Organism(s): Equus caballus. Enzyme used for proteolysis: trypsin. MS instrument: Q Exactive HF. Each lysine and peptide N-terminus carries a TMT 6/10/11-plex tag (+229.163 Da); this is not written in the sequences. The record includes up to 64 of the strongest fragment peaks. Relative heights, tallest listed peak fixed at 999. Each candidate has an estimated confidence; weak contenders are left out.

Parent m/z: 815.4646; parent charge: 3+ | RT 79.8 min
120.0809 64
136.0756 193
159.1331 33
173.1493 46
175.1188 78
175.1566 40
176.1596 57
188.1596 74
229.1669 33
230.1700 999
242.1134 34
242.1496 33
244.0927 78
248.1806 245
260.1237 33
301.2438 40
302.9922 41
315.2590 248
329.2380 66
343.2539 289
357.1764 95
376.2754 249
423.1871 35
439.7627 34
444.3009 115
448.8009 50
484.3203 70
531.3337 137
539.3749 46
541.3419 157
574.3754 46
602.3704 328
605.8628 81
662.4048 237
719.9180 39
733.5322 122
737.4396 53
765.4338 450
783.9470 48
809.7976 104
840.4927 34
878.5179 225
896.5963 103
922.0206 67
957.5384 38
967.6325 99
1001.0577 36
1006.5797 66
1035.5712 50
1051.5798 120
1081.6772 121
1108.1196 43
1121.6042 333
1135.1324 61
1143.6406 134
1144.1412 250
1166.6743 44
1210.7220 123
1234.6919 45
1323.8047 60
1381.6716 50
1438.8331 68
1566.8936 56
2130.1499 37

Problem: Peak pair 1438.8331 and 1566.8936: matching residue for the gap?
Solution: Observed 128.0605, residue mass 128.0586, matched to glutamine (Q).

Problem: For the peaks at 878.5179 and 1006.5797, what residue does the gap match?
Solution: Measured gap 128.0618 versus residue mass 128.0586: a match to glutamine (Q).

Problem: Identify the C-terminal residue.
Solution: Residue: lysine (K).

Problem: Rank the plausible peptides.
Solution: ITSAYLQDIENAYKK (prob. 0.99)

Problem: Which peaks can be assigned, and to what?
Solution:
* 230.1700 = intact tag
* 765.4338 = b5
* 1121.6042 = b8
* 602.3704 = b4
* 343.2539 = b1
* 376.2754 = y1
* 315.2590 = a1
* 662.4048 = y7(2+)
* 878.5179 = b6
* 136.0756 = immonium Y
* 541.3419 = y5(2+)
* 531.3337 = b3
* 1210.7220 = y6
* 733.5322 = y2
* 1081.6772 = y5
* 1051.5798 = y14(2+)
* 444.3009 = b2
* 809.7976 = precursor-NH3(3+)
* 896.5963 = y3
* 967.6325 = y4
* 357.1764 = internal-LQD
* 605.8628 = y6(2+)
* 244.0927 = internal-QD
* 484.3203 = y4(2+)
* 1438.8331 = y8
* 922.0206 = y11(2+)
* 1006.5797 = b7
* 1323.8047 = y7
* 1566.8936 = y9
* 737.4396 = a5
* 448.8009 = y3(2+)
* 783.9470 = y9(2+)
* 574.3754 = a4
* 1234.6919 = b9
* 719.9180 = y8(2+)
* 957.5384 = y12(2+)
* 1001.0577 = y13(2+)
* 423.1871 = internal-TSAY
* 242.1134 = internal-TSA-H2O
* 840.4927 = y10(2+)
* 242.1496 = internal-LQ
* 260.1237 = internal-TSA

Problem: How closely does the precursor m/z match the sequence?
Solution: We calculate m/z 815.4716, so the error is -8.6 ppm.

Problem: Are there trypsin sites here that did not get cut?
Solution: 1 left uncut: after K14.

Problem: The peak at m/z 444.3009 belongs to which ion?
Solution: The peak at m/z 444.3009 is b2: the first 2 residues (IT), charge 1+.